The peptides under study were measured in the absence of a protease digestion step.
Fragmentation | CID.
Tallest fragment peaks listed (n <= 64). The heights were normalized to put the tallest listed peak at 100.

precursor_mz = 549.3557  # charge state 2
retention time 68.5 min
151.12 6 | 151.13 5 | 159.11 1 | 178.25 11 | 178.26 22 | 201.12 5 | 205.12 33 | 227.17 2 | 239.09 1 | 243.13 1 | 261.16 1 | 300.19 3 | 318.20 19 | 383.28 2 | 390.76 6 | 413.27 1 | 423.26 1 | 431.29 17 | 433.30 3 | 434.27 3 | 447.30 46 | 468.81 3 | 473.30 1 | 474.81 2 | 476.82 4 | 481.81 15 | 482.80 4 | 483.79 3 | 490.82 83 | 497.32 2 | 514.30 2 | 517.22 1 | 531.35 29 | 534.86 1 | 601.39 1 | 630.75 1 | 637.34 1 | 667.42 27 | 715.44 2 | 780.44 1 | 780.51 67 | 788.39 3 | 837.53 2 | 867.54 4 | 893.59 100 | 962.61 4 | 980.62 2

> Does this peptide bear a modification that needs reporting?
None.

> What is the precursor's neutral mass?
A neutral mass of 1096.697 Da follows from (m/z − 1.00728) × 2.

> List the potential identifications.
RIINGIIISV (confident, 99%)

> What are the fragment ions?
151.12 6 ? | 151.13 5 ? | 159.11 1 ? | 178.25 11 ? | 178.26 22 ? | 201.12 5 internal IS | 205.12 33 y2 | 227.17 2 internal II | 239.09 1 ? | 243.13 1 ? | 261.16 1 ? | 300.19 3 y3-H2O | 318.20 19 y3 | 383.28 2 b3 | 390.76 6 b7^2 | 413.27 1 y4-H2O | 423.26 1 ? | 431.29 17 y4 | 433.30 3 ? | 434.27 3 ? | 447.30 46 b8^2 | 468.81 3 ? | 473.30 1 ? | 474.81 2 ? | 476.82 4 ? | 481.81 15 b9-H2O^2 | 482.80 4 ? | 483.79 3 ? | 490.82 83 b9^2 | 497.32 2 b4 | 514.30 2 ? | 517.22 1 ? | 531.35 29 ? | 534.86 1 ? | 601.39 1 y6 | 630.75 1 ? | 637.34 1 ? | 667.42 27 b6 | 715.44 2 y7 | 780.44 1 ? | 780.51 67 b7 | 788.39 3 ? | 837.53 2 ? | 867.54 4 ? | 893.59 100 b8 | 962.61 4 b9-H2O | 980.62 2 b9